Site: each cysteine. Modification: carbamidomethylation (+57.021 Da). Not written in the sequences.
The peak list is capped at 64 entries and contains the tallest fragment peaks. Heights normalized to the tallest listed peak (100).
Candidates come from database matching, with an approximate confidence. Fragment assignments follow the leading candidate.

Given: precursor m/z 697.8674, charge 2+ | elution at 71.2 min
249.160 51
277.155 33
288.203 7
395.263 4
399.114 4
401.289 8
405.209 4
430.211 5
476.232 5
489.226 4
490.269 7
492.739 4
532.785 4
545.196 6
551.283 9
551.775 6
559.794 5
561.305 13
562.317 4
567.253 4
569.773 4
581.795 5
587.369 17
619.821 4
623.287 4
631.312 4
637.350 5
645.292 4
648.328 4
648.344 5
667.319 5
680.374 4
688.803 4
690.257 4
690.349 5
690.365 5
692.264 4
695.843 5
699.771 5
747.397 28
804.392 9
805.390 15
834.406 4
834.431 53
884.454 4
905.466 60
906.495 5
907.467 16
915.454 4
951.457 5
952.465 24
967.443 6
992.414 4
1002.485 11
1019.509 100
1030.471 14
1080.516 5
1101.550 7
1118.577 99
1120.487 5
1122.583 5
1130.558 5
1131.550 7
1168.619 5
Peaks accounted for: 288.203 -> y2 +LR, 401.289 -> y3 +L, 587.369 -> y4 +W, 747.397 -> y5 +C, 834.431 -> y6 +S, 905.466 -> y7 +A, 1019.509 -> y8 +N, 1118.577 -> y9 +V, 559.794 -> y9(2+), 277.155 -> b2 +YI, 490.269 -> b4 +VN, 561.305 -> b5 +A, 1002.485 -> y8-17, 1101.550 -> y9-17, 551.283 -> y9-17(2+), 631.312 -> b6-17, 249.160 -> a2
Top candidate: YIVNASCWLLR
Certainty: very high, 99%
Modified residues: only the fixed ones
Theoretical neutral mass: 1393.7176 Da
Mass error: +1.9 ppm
Order not fixed by the main ion series: Y1-I2, L10-R11

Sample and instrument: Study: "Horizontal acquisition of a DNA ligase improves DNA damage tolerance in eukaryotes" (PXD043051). This one is from Adineta vaga. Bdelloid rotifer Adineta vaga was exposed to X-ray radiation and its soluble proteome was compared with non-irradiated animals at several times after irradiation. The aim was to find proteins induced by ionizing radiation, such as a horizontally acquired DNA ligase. Recorded for this sample: material: whole animal soluble protein extract. The protease used was trypsin. The instrument was timsTOF Pro.